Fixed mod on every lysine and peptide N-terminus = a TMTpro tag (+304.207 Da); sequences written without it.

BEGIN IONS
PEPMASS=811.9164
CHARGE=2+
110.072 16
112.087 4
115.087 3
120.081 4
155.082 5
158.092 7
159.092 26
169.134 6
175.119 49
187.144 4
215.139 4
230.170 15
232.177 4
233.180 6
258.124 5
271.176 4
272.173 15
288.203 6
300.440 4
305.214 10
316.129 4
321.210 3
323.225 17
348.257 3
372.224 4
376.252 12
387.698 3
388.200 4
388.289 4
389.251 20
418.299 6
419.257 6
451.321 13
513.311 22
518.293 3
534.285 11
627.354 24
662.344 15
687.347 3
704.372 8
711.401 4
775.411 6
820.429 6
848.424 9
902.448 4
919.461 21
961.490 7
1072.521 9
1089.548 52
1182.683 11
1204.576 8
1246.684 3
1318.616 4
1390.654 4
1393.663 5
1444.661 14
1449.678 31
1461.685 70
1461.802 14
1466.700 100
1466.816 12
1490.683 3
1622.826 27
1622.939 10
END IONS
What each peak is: 175.119 (y1), 288.203 (y2), 389.251 (y3), 518.293 (y4), 704.372 (y5), 775.411 (y6), 961.490 (y7), 1089.548 (y8), 1204.576 (y9), 419.257 (b1), 534.285 (b2), 662.344 (b3), 848.424 (b4), 919.461 (b5), 158.092 (y1-NH3), 271.176 (y2-NH3), 372.224 (y3-NH3), 687.347 (y5-NH3), 1072.521 (y8-NH3), 820.429 (a4), 1622.826 (precursor), 112.087 (immonium R-NH3), 159.092 (immonium W), 305.214 (cleaved tag)
Suggested sequence: NDQWAWETLR
Assignment confidence: 0.99
Alternative assignments: nothing close
Modifications: only the fixed ones
Monoisotopic mass: 1621.8173 Da
Explained intensity: 39%
Backbone bonds with an ion: 9 of 9
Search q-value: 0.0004
Source protein: Rho-associated protein kinase 1 (ROCK1, Q13464)
Order taken from the database: none

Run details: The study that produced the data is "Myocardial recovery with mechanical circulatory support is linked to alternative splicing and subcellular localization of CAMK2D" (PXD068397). organism=Homo sapiens. The protein sample was treated with trypsin for digestion. Data acquired on Q Exactive HF-X. Multiply charged fragments may be listed at their singly charged m/z, since the data were charge-deconvoluted.